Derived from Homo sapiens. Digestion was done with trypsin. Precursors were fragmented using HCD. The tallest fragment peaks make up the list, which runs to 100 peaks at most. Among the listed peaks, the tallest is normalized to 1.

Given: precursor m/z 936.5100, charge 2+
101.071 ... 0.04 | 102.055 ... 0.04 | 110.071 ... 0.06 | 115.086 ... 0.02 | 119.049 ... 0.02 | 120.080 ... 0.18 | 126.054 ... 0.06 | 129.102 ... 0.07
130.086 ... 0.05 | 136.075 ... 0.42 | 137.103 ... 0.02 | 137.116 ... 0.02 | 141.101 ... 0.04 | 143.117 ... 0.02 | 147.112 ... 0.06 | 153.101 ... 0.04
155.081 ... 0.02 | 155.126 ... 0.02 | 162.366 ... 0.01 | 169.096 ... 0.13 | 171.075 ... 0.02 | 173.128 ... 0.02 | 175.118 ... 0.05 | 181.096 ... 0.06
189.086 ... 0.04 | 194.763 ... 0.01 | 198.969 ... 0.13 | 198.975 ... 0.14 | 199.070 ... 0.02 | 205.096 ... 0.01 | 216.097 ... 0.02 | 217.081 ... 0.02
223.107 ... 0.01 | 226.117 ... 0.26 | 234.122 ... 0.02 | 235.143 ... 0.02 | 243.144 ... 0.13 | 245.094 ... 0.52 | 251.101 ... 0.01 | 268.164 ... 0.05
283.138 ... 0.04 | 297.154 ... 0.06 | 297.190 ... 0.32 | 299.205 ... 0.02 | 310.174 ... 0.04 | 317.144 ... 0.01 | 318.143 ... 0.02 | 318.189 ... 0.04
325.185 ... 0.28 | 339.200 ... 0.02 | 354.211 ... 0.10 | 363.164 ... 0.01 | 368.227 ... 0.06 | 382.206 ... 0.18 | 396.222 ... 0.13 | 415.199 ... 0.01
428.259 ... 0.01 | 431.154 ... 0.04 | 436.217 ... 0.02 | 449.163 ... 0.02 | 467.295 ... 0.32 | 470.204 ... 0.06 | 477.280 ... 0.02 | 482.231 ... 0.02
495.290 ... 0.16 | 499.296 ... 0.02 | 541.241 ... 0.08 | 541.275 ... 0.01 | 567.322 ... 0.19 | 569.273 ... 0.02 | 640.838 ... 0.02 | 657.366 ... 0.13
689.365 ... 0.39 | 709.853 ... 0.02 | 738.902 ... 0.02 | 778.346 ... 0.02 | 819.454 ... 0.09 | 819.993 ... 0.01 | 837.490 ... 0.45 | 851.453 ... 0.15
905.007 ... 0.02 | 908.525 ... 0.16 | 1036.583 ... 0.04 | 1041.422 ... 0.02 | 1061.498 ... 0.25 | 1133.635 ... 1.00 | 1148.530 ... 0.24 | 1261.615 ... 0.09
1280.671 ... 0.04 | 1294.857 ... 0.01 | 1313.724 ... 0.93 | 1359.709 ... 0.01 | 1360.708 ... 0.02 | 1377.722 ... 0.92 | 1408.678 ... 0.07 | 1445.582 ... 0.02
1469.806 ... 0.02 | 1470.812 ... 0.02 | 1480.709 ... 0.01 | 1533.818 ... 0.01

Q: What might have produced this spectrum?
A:
  GIPAGVPM(ox)PQAPAGLAGPVR 99%

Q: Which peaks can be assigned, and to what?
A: 175.118 y1 +R, 428.259 y4 +GPV, 499.296 y5 +A, 837.490 y9, 908.525 y10 +A, 1036.583 y11 +Q, 1133.635 y12 +P, 567.322 y12++, 1280.671 y13 +M(ox), 640.838 y13++, 1377.722 y14 +P, 689.365 y14++, 738.902 y15++ +V, 1533.818 y16 +G, 851.453 y18++ +PA, 268.164 b3 +GIP, 339.200 b4 +A, 396.222 b5 +G, 495.290 b6 +V, 354.211 y3-NH3, 1313.724 y14-CH4SO, 1360.708 y14-NH3, 657.366 y14-CH4SO++, 1469.806 y16-CH4SO, 819.454 y18-CH4SO++, 153.101 b2-H2O, 477.280 b6-H2O, 143.117 a2, 368.227 a5, 467.295 a6, 226.117 internal PAG, 297.154 internal PQA, 325.185 internal PAGV, 470.204 internal PM(ox)PQ, 541.241 internal PM(ox)PQA, 569.273 internal PAGVPM(ox), 101.071 immonium Q, 1470.812 y16-CH4SO M+1

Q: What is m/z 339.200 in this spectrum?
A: The ion b4 accounts for m/z 339.200: the first 4 residues (GIPA), charge 1+.